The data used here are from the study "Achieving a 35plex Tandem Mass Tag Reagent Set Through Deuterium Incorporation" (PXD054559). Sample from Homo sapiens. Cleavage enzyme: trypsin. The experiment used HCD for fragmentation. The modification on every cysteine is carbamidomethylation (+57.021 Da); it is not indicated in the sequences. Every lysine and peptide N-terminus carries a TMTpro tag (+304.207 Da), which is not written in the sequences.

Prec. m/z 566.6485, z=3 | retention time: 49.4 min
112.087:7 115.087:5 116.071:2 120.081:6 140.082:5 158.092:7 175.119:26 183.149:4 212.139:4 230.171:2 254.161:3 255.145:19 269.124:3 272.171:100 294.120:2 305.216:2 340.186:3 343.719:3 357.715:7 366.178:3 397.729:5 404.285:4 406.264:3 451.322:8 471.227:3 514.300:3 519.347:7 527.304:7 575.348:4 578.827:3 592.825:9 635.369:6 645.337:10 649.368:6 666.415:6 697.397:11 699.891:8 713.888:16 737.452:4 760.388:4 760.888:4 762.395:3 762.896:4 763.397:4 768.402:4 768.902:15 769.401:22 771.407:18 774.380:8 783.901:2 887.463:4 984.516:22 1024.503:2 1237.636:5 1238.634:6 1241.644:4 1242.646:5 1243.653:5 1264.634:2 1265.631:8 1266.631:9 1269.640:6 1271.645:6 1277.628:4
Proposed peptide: VN[Ammonia-loss]GRPLEMIEPR 0.60
Observed mass: 1696.924 Da
Peak identities:
ion	m/z
y2	272.17
y1	175.12
y8	984.52
y2-NH3	255.15
b10(2+)	713.89
b4-NH3	697.40
y5	645.34
b8(2+)	592.83
y6	774.38
imm R-NH3	112.09
b4(2+)	357.72
b7(2+)	527.30
y1-NH3	158.09
b9(2+)	649.37
b5-NH3(2+)	397.73
y7	887.46
b1	404.29
y11-NH3	1277.63
internal-PLE	340.19
y2-H2O	254.16
y4	514.30
internal-PLEM	471.23
intact tag	305.22